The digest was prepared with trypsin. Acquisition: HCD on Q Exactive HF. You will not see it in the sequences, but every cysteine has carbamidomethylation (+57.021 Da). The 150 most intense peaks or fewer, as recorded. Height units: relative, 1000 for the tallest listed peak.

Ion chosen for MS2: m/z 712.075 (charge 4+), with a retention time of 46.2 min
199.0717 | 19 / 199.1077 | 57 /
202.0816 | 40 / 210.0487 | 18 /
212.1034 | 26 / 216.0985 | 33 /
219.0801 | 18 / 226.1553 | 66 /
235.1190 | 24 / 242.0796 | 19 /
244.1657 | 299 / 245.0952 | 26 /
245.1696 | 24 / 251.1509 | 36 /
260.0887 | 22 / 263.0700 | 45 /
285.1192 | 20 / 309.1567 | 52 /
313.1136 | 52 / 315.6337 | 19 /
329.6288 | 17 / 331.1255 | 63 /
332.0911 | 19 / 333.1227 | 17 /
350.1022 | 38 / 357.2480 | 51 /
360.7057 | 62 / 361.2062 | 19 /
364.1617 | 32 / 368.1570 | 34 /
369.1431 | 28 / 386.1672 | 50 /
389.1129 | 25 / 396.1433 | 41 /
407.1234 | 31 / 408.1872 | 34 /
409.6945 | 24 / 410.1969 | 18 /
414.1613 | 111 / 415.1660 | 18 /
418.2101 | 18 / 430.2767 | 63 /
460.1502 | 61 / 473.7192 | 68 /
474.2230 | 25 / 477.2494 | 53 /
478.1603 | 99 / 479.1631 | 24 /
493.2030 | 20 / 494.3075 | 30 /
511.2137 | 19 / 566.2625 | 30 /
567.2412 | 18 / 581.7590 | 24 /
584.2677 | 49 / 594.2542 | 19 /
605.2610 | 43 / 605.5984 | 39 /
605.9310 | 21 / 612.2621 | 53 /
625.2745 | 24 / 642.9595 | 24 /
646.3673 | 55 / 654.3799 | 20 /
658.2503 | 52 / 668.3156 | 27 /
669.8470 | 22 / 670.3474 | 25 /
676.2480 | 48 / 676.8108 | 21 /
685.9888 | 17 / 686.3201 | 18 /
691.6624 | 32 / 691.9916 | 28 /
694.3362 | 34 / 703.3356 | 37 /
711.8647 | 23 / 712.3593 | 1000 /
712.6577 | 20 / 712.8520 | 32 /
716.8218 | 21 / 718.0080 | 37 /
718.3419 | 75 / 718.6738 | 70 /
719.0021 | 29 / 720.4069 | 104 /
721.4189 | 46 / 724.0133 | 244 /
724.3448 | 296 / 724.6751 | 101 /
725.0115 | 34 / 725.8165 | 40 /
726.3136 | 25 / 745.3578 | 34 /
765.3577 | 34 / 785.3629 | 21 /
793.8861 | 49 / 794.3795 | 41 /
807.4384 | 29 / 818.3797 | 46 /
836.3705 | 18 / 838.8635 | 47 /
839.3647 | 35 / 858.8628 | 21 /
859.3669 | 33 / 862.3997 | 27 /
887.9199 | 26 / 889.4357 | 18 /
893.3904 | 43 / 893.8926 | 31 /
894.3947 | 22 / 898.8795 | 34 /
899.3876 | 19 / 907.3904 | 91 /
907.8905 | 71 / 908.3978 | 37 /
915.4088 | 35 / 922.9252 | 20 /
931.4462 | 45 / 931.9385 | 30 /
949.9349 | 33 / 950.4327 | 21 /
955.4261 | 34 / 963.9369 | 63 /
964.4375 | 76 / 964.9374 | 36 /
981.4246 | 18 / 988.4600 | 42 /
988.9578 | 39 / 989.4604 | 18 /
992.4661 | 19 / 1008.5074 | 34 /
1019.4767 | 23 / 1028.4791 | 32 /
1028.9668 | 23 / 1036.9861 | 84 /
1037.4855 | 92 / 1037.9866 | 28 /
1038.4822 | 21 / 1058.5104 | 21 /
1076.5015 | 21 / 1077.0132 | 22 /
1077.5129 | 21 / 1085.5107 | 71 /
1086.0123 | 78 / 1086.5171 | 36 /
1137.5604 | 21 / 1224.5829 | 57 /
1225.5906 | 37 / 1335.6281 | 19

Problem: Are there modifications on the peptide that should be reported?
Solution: Yes. The peptide carries the following: oxidation on M5.

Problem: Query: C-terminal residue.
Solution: Residue: lysine (K).

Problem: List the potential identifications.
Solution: {"AGSDM[Oxidation]PTPPNSTSPHQSESNSPEHLPK": "high"}

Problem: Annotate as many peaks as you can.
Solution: internal-PT at 199.11, internal-NS at 202.08, internal-PN at 212.10, b3 at 216.10, y2-H2O at 226.16, internal-PH at 235.12, internal-GSD-H2O at 242.08, y2 at 244.17, internal-M[Oxidation]P at 245.10, y2 13C at 245.17, internal-HL at 251.15, internal-GSD at 260.09, internal-DM[Oxidation] at 263.07, internal-PPN at 309.16, b4-H2O at 313.11, b4 at 331.13, internal-SDM[Oxidation]-H2O at 332.09, internal-SDM[Oxidation] at 350.10, y3 at 357.25, y6++ at 360.71, y6++ 13C at 361.21, internal-PEH at 364.16, internal-SNSP at 386.17, internal-GSDM[Oxidation] at 407.12, b5-CH4SO at 414.16, b5-CH4SO 13C at 415.17, b5-H2O at 460.15, internal-PEHL at 477.25, b5 at 478.16, b5 13C at 479.16, y4 at 494.31, b6-CH4SO at 511.21, internal-PPNSTS at 584.27, b7-CH4SO at 612.26, b7-H2O at 658.25, y12-NH3++ at 668.32, y19+++ at 691.66, y19+++ 13C at 691.99, y6 at 720.41, y20+++ at 724.01, y20+++ 13C at 724.34, y20+++ 13C2 at 724.68, y20+++ 13C3 at 725.01, y13++ at 745.36, y14-NH3++ at 785.36, y14++ at 793.89, y7 at 807.44, y16++ at 887.92, y17-NH3++ at 922.93, y17++ at 931.45, y18++ at 988.46, y18++ 13C at 988.96, y18++ 13C2 at 989.46, y9 at 1008.51, y19-NH3++ at 1028.48, y19++ at 1036.99, y19++ 13C at 1037.49, y19++ 13C2 at 1037.99, y19++ 13C3 at 1038.48, y20-H2O++ at 1076.50, y20++ at 1085.51, y20++ 13C at 1086.01, y20++ 13C2 at 1086.52, y10 at 1137.56, y11 at 1224.58, y11 13C at 1225.59, y12-NH3 at 1335.63

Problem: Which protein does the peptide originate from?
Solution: La-related protein 1 (larp-1, D5MCN2, Caenorhabditis elegans), residues 359 to 385.